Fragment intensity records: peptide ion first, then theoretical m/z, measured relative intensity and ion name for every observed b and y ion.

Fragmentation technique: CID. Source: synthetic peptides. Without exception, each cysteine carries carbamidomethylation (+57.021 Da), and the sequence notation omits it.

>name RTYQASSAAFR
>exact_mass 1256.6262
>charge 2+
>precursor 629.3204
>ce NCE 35
[258.1561, 23] <b2>; [310.6612, 46] <b5++>; [322.1874, 70] <y2>; [393.2245, 116] <y3>; [421.2194, 46] <b3>; [464.2616, 116] <y4>; [549.2780, 186] <b4>; [551.2936, 116] <y5>; [638.3256, 232] <y6>; [707.3471, 139] <b6>;
[709.3628, 372] <y7>; [794.3792, 163] <b7>; [837.4213, 395] <y8>; [865.4163, 511] <b8>; [936.4534, 999] <b9>; [1000.4847, 581] <y9>; [1083.5217, 859] <b10>; [1101.5323, 813] <y10>
$$$$

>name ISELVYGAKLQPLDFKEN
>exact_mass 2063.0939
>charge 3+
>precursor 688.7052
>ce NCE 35
[326.6505, 20] <y5++>; [330.1660, 80] <b3>; [390.1983, 20] <y3>; [431.7189, 340] <y7++>; [443.2500, 90] <b4>; [481.2713, 20] <b9++>; [495.7482, 30] <y8++>; [537.2667, 140] <y4>; [542.3184, 230] <b5>; [552.2902, 40] <y9++>;
[601.8426, 280] <b11++>; [616.3377, 140] <y10++>; [650.3690, 30] <b12++>; [652.2937, 250] <y5>; [680.3670, 210] <y12++>; [705.3818, 100] <b6>; [706.9110, 50] <b13++>; [761.8986, 999] <y13++>; [762.4033, 899] <b7>; [764.4245, 50] <b14++>;
[765.3777, 60] <y6>; [811.4329, 619] <y14++>; [833.4404, 70] <b8>; [837.9587, 20] <b15++>; [862.4305, 669] <y7>; [867.9749, 170] <y15++>; [902.0062, 30] <b16++>; [932.4962, 190] <y16++>; [961.5353, 60] <b9>; [966.5275, 190] <b17++>;
[976.0122, 210] <y17++>; [990.4891, 20] <y8>; [1074.6194, 70] <b10>; [1103.5731, 10] <y9>; [1202.6780, 160] <b11>
$$$$

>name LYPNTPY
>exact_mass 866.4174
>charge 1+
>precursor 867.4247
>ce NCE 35
[279.1339, 30] <y2>; [380.1816, 50] <y3>; [589.2980, 360] <b5>; [591.2773, 999] <y5>; [686.3508, 10] <b6>
$$$$

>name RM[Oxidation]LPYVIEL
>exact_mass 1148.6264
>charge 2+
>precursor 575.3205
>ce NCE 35
[261.1445, 70] <y2>; [374.2286, 60] <y3>; [388.7098, 20] <b6++>; [417.2278, 20] <b3>; [445.2519, 170] <b7++>; [473.2970, 10] <y4>; [509.7731, 999] <b8++>; [677.3439, 30] <b5>; [733.4131, 20] <y6>; [776.4124, 160] <b6>;
[889.4964, 260] <b7>; [1018.5390, 80] <b8>
$$$$

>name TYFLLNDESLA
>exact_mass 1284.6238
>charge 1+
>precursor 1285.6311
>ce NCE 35
[412.1867, 24] <b3>; [525.2708, 24] <b4>; [638.3548, 118] <b5>; [648.2835, 47] <y6>; [752.3978, 71] <b6>; [761.3676, 59] <y7>; [867.4247, 129] <b7>; [874.4517, 94] <y8>; [996.4673, 223] <b8>; [1021.5201, 141] <y9>;
[1083.4993, 329] <b9>; [1184.5834, 24] <y10>; [1196.5834, 999] <b10>
$$$$

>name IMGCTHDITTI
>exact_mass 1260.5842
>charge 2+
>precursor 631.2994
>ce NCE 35
[233.1496, 392] <y2>; [245.1318, 137] <b2>; [334.1973, 215] <y3>; [447.2813, 39] <y4>; [462.1839, 39] <b4>; [464.7044, 118] <b8++>; [480.7264, 39] <y8++>; [509.2371, 313] <y9++>; [515.2283, 274] <b9++>; [562.3083, 39] <y5>;
[563.2316, 59] <b5>; [565.7521, 999] <b10++>; [574.7574, 823] <y10++>; [699.3672, 39] <y6>; [700.2905, 78] <b6>; [800.4149, 59] <y7>; [815.3174, 118] <b7>; [928.4016, 940] <b8>; [960.4455, 39] <y8>; [1017.4670, 705] <y9>;
[1029.4492, 940] <b9>; [1130.4969, 137] <b10>; [1148.5074, 59] <y10>
$$$$